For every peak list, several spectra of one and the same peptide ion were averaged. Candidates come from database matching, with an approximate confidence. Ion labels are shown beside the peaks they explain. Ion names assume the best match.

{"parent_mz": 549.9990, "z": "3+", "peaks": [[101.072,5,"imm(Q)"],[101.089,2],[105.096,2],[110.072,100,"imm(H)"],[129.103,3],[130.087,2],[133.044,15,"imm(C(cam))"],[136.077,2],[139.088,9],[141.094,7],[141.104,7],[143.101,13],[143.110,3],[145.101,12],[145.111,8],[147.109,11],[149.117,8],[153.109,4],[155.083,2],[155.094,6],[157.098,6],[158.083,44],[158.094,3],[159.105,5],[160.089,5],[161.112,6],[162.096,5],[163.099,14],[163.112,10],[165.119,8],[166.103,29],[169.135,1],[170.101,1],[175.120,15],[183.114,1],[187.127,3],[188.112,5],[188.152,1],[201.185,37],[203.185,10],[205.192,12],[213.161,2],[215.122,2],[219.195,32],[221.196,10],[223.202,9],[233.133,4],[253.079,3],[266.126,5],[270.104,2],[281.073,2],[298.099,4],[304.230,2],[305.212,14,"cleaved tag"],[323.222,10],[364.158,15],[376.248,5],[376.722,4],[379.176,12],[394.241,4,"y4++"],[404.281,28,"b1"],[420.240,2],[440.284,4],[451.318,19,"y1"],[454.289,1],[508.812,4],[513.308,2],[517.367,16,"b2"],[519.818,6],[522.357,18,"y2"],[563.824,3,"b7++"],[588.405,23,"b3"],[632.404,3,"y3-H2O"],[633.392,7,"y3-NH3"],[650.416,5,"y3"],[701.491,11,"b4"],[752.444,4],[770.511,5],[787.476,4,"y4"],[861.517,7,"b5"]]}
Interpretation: (+304.21)-VIALC(+57.02)HQAK(+304.21) - confident
Elemental formula: C59[13C]14H126N20[15N]2O18S; Share of listed intensity explained: 37%; From protein: Deoxyribose-phosphate aldolase (deoC, P0A6L0); Species: Escherichia coli; Stretches of unproven order: none

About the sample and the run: The sample originates from Escherichia coli. Method used for fragmentation: HCD.